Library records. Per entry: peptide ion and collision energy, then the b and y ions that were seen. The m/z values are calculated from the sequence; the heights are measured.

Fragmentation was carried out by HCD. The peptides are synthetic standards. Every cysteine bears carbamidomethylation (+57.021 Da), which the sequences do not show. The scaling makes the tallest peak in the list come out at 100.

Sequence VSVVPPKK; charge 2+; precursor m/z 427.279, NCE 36
x=147.113 y=6 y1
x=187.108 y=17 b2
x=235.160 y=2 y4^2
x=275.208 y=4 y2
x=286.176 y=4 b3
x=372.261 y=18 y3
x=469.313 y=100 y4
x=568.382 y=9 y5
x=667.450 y=3 y6
x=754.482 y=11 y7

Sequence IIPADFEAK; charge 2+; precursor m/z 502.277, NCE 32
x=147.113 y=10 y1
x=218.150 y=20 y2
x=227.175 y=18 b2
x=347.193 y=4 y3
x=389.193 y=89 y7^2
x=494.261 y=14 y4
x=609.288 y=24 y5
x=680.325 y=34 y6
x=777.378 y=100 y7
x=890.462 y=2 y8

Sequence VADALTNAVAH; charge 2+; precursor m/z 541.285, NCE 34
x=156.077 y=73 y1
x=171.113 y=84 b2
x=227.114 y=96 y2
x=286.140 y=100 b3
x=326.182 y=32 y3
x=357.177 y=29 b4
x=363.201 y=3 y7^2
x=397.219 y=20 y4
x=470.261 y=4 b5
x=511.262 y=25 y5
x=571.309 y=2 b6
x=612.310 y=66 y6
x=685.352 y=5 b7
x=725.394 y=26 y7
x=756.389 y=5 b8
x=796.431 y=16 y8
x=911.458 y=32 y9
x=982.495 y=15 y10

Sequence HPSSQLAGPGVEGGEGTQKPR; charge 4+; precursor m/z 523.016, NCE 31
x=175.119 y=2 y1
x=235.119 y=24 b2
x=269.124 y=8 b5^2
x=272.172 y=17 y2
x=325.666 y=19 b6^2
x=343.701 y=6 y6^2
x=361.185 y=9 b7^2
x=389.696 y=4 b8^2
x=400.267 y=8 y3
x=436.733 y=4 y8^2
x=437.893 y=89 y13^3
x=438.222 y=88 b9^2
x=456.900 y=19 y14^3
x=465.244 y=41 y9^2
x=528.325 y=5 y4
x=529.765 y=56 y10^2
x=537.242 y=75 b5
x=579.299 y=19 y11^2
x=607.810 y=60 y12^2
x=629.373 y=5 y5
x=650.326 y=61 b6
x=651.333 y=25 y20^3
x=656.336 y=100 y13^2
x=684.847 y=84 y14^2
x=686.394 y=17 y6
x=720.365 y=21 y15^2
x=721.363 y=30 b7
x=778.384 y=35 b8
x=872.458 y=9 y8
x=929.480 y=29 y9
x=932.458 y=3 b10
x=1058.522 y=28 y10
x=1214.612 y=5 y12
x=1460.676 y=3 b16

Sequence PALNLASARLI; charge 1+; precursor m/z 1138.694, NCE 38
x=169.097 y=63 b2
x=245.186 y=3 y2
x=282.181 y=46 b3
x=396.224 y=100 b4
x=401.287 y=12 y3
x=472.324 y=10 y4
x=509.308 y=40 b5
x=559.356 y=7 y5
x=580.345 y=16 b6
x=630.393 y=10 y6
x=667.377 y=9 b7
x=738.414 y=3 b8
x=743.477 y=6 y7
x=857.520 y=5 y8
x=894.516 y=25 b9
x=970.604 y=2 y9
x=1007.600 y=6 b10
x=1041.641 y=3 y10

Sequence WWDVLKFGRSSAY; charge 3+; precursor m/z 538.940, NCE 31
x=182.081 y=43 y1
x=253.118 y=6 y2
x=373.166 y=8 b2
x=394.190 y=6 y7^2
x=458.238 y=28 y8^2
x=488.193 y=8 b3
x=514.780 y=20 y9^2
x=564.314 y=23 y10^2
x=583.283 y=3 y5
x=587.261 y=3 b4
x=594.819 y=1 b9^2
x=621.828 y=76 y11^2
x=640.305 y=53 y6
x=681.851 y=1 b11^2
x=700.345 y=2 b5
x=714.867 y=87 y12^2
x=717.370 y=3 b12^2
x=787.373 y=100 y7
x=915.468 y=30 y8
x=1028.552 y=12 y9
x=1127.621 y=2 y10
x=1242.648 y=1 y11

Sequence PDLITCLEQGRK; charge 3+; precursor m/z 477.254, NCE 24
x=147.113 y=7 y1
x=213.087 y=31 b2
x=244.651 y=2 y4^2
x=309.172 y=2 y5^2
x=326.171 y=16 b3
x=360.235 y=10 y3
x=365.714 y=3 y6^2
x=439.255 y=6 b4
x=445.729 y=6 y7^2
x=488.294 y=18 y4
x=496.253 y=42 y8^2
x=540.303 y=4 b5
x=552.795 y=32 y9^2
x=609.337 y=80 y10^2
x=617.337 y=23 y5
x=666.851 y=100 y11^2
x=700.333 y=8 b6
x=730.421 y=8 y6
x=813.417 y=2 b7
x=890.451 y=5 y7
x=991.499 y=6 y8

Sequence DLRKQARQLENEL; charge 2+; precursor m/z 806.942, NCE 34
x=229.118 y=3 b2
x=385.219 y=8 b3
x=434.759 y=3 b7^2
x=498.789 y=3 b8^2
x=619.852 y=15 b10^2
x=641.373 y=2 b5
x=676.873 y=5 b11^2
x=692.886 y=26 y11^2
x=741.395 y=13 b12^2
x=749.428 y=100 y12^2
x=972.511 y=2 y8
x=1100.569 y=3 y9
x=1228.664 y=6 y10

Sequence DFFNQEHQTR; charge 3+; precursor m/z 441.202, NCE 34
x=175.119 y=73 y1
x=263.103 y=28 b2
x=271.146 y=25 y4^2
x=276.167 y=37 y2
x=335.667 y=6 y5^2
x=399.696 y=17 y6^2
x=404.225 y=65 y3
x=410.171 y=2 b3
x=456.718 y=98 y7^2
x=530.252 y=80 y8^2
x=541.284 y=100 y4
x=670.327 y=65 y5
x=798.385 y=37 y6
x=912.428 y=11 y7

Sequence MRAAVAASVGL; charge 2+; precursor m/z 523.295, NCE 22
x=132.102 y=39 y1
x=189.123 y=84 y2
x=288.192 y=26 y3
x=336.187 y=5 b7^2
x=375.224 y=12 y4
x=379.703 y=23 b8^2
x=429.237 y=18 b9^2
x=430.223 y=7 b4
x=446.261 y=4 y5
x=457.747 y=47 b10^2
x=517.298 y=7 y6
x=529.292 y=16 b5
x=600.329 y=10 b6
x=671.366 y=30 b7
x=758.398 y=82 b8
x=857.466 y=100 b9
x=914.488 y=44 b10

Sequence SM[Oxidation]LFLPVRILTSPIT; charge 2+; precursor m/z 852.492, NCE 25
x=235.075 y=26 b2
x=330.202 y=72 y3
x=348.159 y=28 b3
x=417.234 y=29 y4
x=495.227 y=28 b4
x=518.282 y=9 y5
x=593.854 y=4 b10^2
x=608.311 y=26 b5
x=631.366 y=5 y6
x=644.378 y=3 b11^2
x=687.894 y=5 b12^2
x=736.421 y=11 b13^2
x=792.963 y=14 b14^2
x=900.551 y=6 y8
x=1073.618 y=4 b9
x=1096.672 y=100 y10
x=1186.702 y=23 b10
x=1209.757 y=27 y11
x=1287.749 y=28 b11
x=1356.825 y=21 y12
x=1374.781 y=56 b12
x=1469.909 y=9 y13

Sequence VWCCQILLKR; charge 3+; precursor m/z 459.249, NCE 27
x=175.119 y=7 y1
x=265.195 y=1 y4^2
x=286.155 y=12 b2
x=303.214 y=4 y2
x=416.298 y=11 y3
x=446.186 y=2 b3
x=465.781 y=14 y7^2
x=529.382 y=15 y4
x=545.797 y=100 y8^2
x=638.836 y=50 y9^2
x=642.466 y=8 y5
x=734.275 y=1 b5
x=770.525 y=8 y6
x=930.555 y=7 y7
x=1090.586 y=2 y8

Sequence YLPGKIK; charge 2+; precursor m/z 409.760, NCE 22
x=271.687 y=41 y5^2
x=277.155 y=28 b2
x=328.229 y=1 y6^2
x=445.313 y=2 y4
x=542.366 y=100 y5
x=655.450 y=1 y6

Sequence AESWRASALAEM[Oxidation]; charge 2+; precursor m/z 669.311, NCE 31
x=166.053 y=100 y1
x=201.087 y=13 b2
x=288.119 y=1 b3
x=295.096 y=29 y2
x=366.133 y=26 y3
x=430.206 y=2 b8^2
x=479.217 y=6 y4
x=486.749 y=4 b9^2
x=522.267 y=2 b10^2
x=550.254 y=1 y5
x=630.299 y=6 b5
x=701.337 y=4 b6
x=788.369 y=10 b7
x=859.406 y=22 b8
x=864.424 y=4 y8
x=972.490 y=55 b9
x=1043.527 y=59 b10
x=1050.504 y=2 y9
x=1137.536 y=7 y10
x=1172.569 y=45 b11